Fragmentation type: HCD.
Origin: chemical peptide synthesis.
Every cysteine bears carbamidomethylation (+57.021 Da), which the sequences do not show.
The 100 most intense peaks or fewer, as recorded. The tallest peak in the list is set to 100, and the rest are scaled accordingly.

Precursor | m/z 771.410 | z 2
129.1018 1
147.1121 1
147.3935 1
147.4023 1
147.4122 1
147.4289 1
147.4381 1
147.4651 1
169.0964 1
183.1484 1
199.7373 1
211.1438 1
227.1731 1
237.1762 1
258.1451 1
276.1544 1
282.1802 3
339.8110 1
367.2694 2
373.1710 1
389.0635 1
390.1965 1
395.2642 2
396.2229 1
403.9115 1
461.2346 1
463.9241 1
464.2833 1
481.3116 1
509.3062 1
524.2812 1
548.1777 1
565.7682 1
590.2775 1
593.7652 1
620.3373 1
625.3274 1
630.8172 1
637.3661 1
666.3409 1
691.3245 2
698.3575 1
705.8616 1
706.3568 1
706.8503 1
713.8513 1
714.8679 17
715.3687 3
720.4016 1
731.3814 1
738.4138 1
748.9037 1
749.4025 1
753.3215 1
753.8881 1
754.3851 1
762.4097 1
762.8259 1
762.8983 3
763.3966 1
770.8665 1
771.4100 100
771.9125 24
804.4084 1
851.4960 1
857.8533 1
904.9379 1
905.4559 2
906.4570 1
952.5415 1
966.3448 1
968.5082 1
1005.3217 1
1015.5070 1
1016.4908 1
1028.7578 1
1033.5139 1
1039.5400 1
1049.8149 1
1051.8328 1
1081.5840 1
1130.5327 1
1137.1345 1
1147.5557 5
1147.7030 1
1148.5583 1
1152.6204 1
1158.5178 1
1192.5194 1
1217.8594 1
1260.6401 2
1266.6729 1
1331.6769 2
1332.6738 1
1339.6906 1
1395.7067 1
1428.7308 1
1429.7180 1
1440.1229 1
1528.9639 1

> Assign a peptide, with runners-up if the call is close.
IPAINQTITEANEK - confident

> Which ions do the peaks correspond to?
129.1018: y(1)-H2O
147.1121: y(1)
169.0964: internal-PA
183.1484: a(2)
211.1438: b(2)
258.1451: y(2)-H2O
276.1544: y(2)
282.1802: b(3)
367.2694: a(4)
373.1710: y(3)-NH3
390.1965: y(3)
395.2642: b(4)
396.2229: internal-PAIN
461.2346: y(4)
481.3116: a(5)
509.3062: b(5)
524.2812: internal-PAINQ
565.7682: y(10)-NH3²⁺
590.2775: y(5)
620.3373: b(6)-NH3
625.3274: internal-PAINQT
630.8172: y(11)²⁺
637.3661: b(6)
666.3409: y(12)²⁺
691.3245: y(6)
705.8616: y(13)-H2O²⁺
706.3568: y(13)-NH3²⁺
714.8679: y(13)²⁺
715.3687: y(13)²⁺ M+1
720.4016: b(7)-H2O
738.4138: b(7)
762.4097: p-H2O²⁺
762.8983: p-NH3²⁺
763.3966: p-NH3²⁺ M+1
771.4100: p²⁺
771.9125: p²⁺ M+1
804.4084: y(7)
851.4960: b(8)
905.4559: y(8)
906.4570: y(8) M+1
952.5415: b(9)
1015.5070: y(9)-H2O
1016.4908: y(9)-NH3
1033.5139: y(9)
1081.5840: b(10)
1130.5327: y(10)-NH3
1147.5557: y(10)
1148.5583: y(10) M+1
1152.6204: b(11)
1260.6401: y(11)
1266.6729: b(12)
1331.6769: y(12)
1332.6738: y(12) M+1
1395.7067: b(13)
1428.7308: y(13)

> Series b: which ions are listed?
b2, b3, b4, b5, b6, b7, b8, b9, b10, b11, b12 and b13.

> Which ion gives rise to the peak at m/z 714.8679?
At m/z 714.8679 the ion is y(13)²⁺, which denotes the last 13 residues (PAINQTITEANEK), charge 2+.

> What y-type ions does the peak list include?
y1, y2, y3, y4, y5, y6, y7, y8, y9, y10, y11, y12 and y13.